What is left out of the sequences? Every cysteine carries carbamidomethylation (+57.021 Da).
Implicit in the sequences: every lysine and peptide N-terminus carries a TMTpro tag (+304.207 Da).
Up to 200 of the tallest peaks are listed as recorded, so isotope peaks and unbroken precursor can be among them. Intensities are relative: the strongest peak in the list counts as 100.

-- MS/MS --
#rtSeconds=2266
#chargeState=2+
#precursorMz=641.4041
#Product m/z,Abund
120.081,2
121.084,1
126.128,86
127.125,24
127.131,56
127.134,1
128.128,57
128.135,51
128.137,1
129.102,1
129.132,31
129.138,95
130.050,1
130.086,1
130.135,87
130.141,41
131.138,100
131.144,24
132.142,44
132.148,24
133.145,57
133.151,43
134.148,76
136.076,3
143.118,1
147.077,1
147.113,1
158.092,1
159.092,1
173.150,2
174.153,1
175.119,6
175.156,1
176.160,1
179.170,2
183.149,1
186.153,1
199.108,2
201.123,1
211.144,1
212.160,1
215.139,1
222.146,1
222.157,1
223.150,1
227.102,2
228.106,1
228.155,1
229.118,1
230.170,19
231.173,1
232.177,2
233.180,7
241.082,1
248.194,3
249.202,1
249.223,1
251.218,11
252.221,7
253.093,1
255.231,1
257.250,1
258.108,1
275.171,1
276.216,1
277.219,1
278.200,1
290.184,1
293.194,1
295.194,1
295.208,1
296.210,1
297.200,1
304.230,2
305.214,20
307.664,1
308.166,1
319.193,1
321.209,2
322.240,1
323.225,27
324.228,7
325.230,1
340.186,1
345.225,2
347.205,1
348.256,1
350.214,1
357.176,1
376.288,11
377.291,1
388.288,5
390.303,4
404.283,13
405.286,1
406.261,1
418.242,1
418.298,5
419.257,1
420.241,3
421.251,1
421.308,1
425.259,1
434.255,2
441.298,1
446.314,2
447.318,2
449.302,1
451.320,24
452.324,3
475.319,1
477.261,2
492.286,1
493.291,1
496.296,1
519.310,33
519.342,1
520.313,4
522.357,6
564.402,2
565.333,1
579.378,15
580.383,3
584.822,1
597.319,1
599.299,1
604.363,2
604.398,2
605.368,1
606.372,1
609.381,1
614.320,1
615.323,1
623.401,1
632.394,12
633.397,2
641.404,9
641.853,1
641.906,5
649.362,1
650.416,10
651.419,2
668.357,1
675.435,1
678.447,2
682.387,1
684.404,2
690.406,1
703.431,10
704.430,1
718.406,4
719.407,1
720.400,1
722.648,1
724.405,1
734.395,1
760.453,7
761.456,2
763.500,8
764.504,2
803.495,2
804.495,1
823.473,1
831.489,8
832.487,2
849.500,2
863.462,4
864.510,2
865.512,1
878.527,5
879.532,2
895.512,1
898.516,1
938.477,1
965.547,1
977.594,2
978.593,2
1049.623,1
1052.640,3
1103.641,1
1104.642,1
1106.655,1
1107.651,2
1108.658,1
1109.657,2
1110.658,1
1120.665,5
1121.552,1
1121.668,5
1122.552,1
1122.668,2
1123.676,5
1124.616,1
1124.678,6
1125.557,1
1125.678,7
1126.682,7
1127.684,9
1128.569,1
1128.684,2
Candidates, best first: {"VDLAGAK": 0.98}
Modified residues: only the fixed ones
Theoretical neutral mass: 1280.7949 Da
Backbone bonds with an ion: 6 of 6
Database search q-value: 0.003
Annotated peaks: 126.128 (reporter ion), 127.125 (reporter ion), 127.131 (reporter ion), 127.134 (reporter ion), 128.128 (reporter ion), 128.135 (reporter ion), 128.137 (reporter ion), 129.132 (reporter ion), 129.138 (reporter ion), 130.135 (reporter ion), 130.141 (reporter ion), 131.138 (reporter ion), 131.144 (reporter ion), 132.142 (reporter ion), 132.148 (reporter ion), 133.145 (reporter ion), 133.151 (reporter ion), 134.148 (reporter ion), 305.214 (intact tag), 357.176 (int(DLAG)), 376.288 (a1), 377.291 (a1+i), 404.283 (b1), 405.286 (b1+i), 451.320 (y1), 452.324 (y1+i), 519.310 (b2), 520.313 (b2+i), 522.357 (y2), 579.378 (y3), 580.383 (y3+i), 604.398 (a3), 632.394 (b3), 633.397 (b3+i), 641.404 (p²⁺), 641.906 (p²⁺+i), 650.416 (y4), 651.419 (y4+i), 675.435 (a4), 703.431 (b4), 704.430 (b4+i), 760.453 (b5), 761.456 (b5+i), 763.500 (y5), 764.504 (y5+i), 803.495 (a6), 804.495 (a6+i), 831.489 (b6), 832.487 (b6+i), 878.527 (y6), 879.532 (y6+i)

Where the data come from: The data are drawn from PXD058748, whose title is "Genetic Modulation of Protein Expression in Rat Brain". Taxon: Rattus norvegicus. The sample: material: whole brain. Proteolysis: trypsin. Instrument and fragmentation method: Orbitrap Fusion, HCD.